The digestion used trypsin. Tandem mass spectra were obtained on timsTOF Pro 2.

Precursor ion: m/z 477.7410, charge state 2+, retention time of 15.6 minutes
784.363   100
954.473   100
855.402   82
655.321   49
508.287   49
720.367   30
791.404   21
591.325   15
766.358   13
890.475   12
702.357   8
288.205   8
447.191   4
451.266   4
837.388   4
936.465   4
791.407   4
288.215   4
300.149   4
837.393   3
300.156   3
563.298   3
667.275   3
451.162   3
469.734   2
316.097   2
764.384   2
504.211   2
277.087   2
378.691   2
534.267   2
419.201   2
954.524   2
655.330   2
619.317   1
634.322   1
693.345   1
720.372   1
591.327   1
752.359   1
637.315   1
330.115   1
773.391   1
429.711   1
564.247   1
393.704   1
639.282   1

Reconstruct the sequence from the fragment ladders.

The precursor has m/z 477.7410 and charge 2+, which gives a neutral mass of 953.467 Da.

y ladder from the C-terminus, baseline water + proton = 19.018:
y2 288.205: +269.187 = tentatively L/I + R, order unknown
y3 451.266: +163.061 = Y
y4 508.287: +57.021 = G
y5 655.321: +147.034 = M(+15.99)
y6 784.363: +129.042 = E
y7 855.402: +71.039 = A
From the last y ion up to MH+: 99.07 = V

b series, N-terminal end first, starting from the mass of a proton (1.007):
b ion 300.156: +299.149 = tentatively L/I + W, order unknown
b ion 447.191: +147.035 = M(+15.99)
b ion 504.211: +57.020 = G
b ion 667.275: +163.064 = Y
Difference between MH+ less water and the last b ion: 269.19 = tentatively L/I + R, order unknown

From these steps alone: VAEM[+15.9949]GY(269.187 Da).

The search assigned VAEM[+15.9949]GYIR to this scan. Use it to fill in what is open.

Gap 269.187 -> IR (269.185)
Calculated mass 953.464 Da; observed 953.467 Da.

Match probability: 99%
Peaks accounted for:
  277.09 int EM[+15.9949]
  288.21 y2
  300.16 b3
  419.20 y7-18^2
  447.19 b4
  451.27 y3
  504.21 b5
  508.29 y4
  591.33 y5-64
  639.28 a6
  655.32 y5
  667.28 b6
  720.37 y6-64
  766.36 y6-18
  784.36 y6
  791.40 y7-64
  837.39 y7-18
  855.40 y7
  954.47 p